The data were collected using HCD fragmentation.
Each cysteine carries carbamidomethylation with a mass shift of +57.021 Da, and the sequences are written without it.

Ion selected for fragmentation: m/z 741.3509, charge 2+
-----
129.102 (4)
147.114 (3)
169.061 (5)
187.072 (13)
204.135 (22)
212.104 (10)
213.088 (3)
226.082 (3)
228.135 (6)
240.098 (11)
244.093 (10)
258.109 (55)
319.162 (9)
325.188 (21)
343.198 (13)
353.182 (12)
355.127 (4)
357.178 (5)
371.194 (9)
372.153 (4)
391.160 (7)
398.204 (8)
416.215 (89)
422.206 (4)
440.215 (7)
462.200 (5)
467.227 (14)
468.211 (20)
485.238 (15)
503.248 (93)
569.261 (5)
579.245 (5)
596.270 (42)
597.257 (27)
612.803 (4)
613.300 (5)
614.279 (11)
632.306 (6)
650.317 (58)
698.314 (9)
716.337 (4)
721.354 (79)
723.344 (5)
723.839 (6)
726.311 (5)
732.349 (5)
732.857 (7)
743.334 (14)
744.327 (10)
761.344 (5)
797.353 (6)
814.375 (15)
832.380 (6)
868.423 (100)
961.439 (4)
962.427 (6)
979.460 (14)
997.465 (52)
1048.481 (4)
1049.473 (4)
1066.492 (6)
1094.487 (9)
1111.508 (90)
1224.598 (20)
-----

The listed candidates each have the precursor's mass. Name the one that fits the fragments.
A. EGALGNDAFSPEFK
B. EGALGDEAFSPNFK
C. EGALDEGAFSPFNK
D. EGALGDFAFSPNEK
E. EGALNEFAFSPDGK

Which one? E, EGALNEFAFSPDGK. b and y ion matches: 8 for A, 8 for B, 8 for C, 9 for D and 21 for E.

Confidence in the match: almost certain, 99%
Peak assignments: 147.114 y1 | 204.135 y2 | 319.162 y3 | 416.215 y4 | 503.248 y5 | 650.317 y6 | 721.354 y7 | 868.423 y8 | 997.465 y9 | 1111.508 y10 | 1224.598 y11 | 612.803 y11++ | 187.072 b2 | 258.109 b3 | 371.194 b4 | 485.238 b5 | 614.279 b6 | 761.344 b7 | 832.380 b8 | 979.460 b9 | 1066.492 b10 | 129.102 y1-H2O | 398.204 y4-H2O | 632.306 y6-H2O | 1094.487 y10-NH3 | 169.061 b2-H2O | 240.098 b3-H2O | 353.182 b4-H2O | 467.227 b5-H2O | 468.211 b5-NH3 | 596.270 b6-H2O | 597.257 b6-NH3 | 743.334 b7-H2O | 744.327 b7-NH3 | 814.375 b8-H2O | 961.439 b9-H2O | 962.427 b9-NH3 | 1048.481 b10-H2O | 343.198 a4 | 732.349 prec-H2O++ | 213.088 internal-PD | 226.082 internal-NE-H2O | 228.135 internal-LN | 244.093 internal-NE | 357.178 internal-LNE | 391.160 internal-NEF | 462.200 internal-NEFA | 613.300 y11++ isotope | 732.857 prec-H2O++ isotope